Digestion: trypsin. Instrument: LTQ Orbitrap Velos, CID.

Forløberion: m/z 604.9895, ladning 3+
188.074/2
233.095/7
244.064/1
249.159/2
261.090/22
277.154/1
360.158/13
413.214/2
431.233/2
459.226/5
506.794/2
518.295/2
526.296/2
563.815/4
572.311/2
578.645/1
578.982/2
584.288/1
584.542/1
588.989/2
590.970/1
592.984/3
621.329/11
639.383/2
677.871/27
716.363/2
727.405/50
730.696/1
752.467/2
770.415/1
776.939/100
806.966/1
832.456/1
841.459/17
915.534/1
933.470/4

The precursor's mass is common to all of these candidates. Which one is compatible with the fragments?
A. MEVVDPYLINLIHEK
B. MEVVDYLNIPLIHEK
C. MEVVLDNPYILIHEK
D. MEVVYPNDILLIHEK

Option C: MEVVLDNPYILIHEK. Ion types: b and y; matched: 10 for A, 10 for B, 16 for C and 11 for D.

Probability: 0.99
Annotation:
776.939: y13^2
727.405: y12^2
677.871: y11^2
261.090: b2
841.459: y14^2
360.158: b3
621.329: y10^2
233.095: a2
459.226: b4
563.815: y9^2
572.311: b5
431.233: a4
413.214: y3
639.383: y5
526.296: y4
506.794: y8^2
249.159: int. YI-CO
518.295: y13^3
752.467: y6
832.456: y14-H2O^2
277.154: int. YI
915.534: y7